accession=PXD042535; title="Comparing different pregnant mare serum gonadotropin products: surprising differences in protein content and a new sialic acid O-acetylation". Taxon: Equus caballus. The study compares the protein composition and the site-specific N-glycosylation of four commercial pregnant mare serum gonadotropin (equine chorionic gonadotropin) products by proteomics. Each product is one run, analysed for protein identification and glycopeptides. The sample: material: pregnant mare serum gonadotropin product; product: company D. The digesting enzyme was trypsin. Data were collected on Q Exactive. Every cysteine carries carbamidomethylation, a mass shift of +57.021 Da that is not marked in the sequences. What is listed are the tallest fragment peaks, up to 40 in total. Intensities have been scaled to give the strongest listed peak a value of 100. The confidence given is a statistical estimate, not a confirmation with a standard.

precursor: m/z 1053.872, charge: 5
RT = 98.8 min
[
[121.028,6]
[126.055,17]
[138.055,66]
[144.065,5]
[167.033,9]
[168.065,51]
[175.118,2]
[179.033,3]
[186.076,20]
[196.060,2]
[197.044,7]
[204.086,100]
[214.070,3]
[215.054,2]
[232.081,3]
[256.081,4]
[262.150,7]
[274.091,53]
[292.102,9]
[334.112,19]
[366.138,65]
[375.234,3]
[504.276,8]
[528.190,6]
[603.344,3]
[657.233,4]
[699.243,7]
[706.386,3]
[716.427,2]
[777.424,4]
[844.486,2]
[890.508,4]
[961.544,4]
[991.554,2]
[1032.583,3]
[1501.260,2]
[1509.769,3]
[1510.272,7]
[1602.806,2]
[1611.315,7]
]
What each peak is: 138.055 HexNAc fragment oxonium | 144.065 HexNAc fragment oxonium | 168.065 HexNAc-2H2O oxonium | 175.118 y(1) | 186.076 HexNAc-H2O oxonium | 204.086 HexNAc oxonium | 262.150 y(2) | 274.091 NeuAc-H2O oxonium | 292.102 NeuAc oxonium | 366.138 HexHexNAc oxonium | 375.234 y(3) | 504.276 y(4) | 528.190 Hex2HexNAc oxonium | 603.344 y(5) | 657.233 HexHexNAcNeuAc oxonium | 706.386 b(7) | 716.427 y(6) | 777.424 b(8) | 844.486 y(7) | 890.508 b(9) | 961.544 b(10) | 991.554 y(8) | 1032.583 b(11) | 1509.769 Y0^2 | 1510.272 Y0^2 13C | 1611.315 Y1^2
Rank 1: VVHAVEAALAAFNAQNN(HexNAc5Hex4NeuAc2)GSYFQLVEISR selected as M+1
Estimated probability: 90%
Chemical formula: C221H347N45O102
Intensity explained: 84%
Bonds covered: 13 of 27
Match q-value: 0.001
Taxon: Equus caballus